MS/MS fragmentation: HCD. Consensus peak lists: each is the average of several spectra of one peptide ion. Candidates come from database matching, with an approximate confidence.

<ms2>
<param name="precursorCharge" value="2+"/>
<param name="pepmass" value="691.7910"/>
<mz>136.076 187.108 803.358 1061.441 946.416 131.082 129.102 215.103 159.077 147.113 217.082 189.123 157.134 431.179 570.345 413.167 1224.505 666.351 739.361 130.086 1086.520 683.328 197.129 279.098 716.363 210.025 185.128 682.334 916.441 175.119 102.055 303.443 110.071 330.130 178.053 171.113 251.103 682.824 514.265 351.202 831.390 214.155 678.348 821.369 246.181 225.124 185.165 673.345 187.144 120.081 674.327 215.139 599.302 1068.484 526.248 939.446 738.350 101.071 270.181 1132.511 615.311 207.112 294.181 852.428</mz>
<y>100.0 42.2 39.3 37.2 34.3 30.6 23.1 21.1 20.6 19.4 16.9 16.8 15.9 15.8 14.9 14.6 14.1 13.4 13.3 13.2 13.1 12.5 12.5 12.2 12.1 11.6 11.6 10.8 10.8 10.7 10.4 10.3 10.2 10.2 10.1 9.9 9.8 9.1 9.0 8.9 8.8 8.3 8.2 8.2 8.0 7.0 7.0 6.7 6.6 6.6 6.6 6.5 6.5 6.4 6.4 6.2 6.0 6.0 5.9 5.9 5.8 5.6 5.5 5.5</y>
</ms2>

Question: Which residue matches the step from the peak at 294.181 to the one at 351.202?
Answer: The interval measures 57.021 and matches glycine (G), residue mass 57.021.

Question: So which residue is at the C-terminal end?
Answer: The residue is lysine (K).

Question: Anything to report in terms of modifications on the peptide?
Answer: Yes, this peptide has deamidation on N5.

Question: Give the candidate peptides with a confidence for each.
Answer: {"SAYDN[+0.9840]DTTYGFK": "secure"}

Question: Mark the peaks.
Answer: 147.11 is y1, 294.18 is y2, 351.20 is y3, 514.27 is y4, 615.31 is y5, 716.36 is y6, 831.39 is y7, 946.42 is y8, 1061.44 is y9, 1224.51 is y10, 159.08 is b2, 129.10 is y1-18, 130.09 is y1-17, 131.08 is a2, 120.08 is F immonium, 136.08 is Y immonium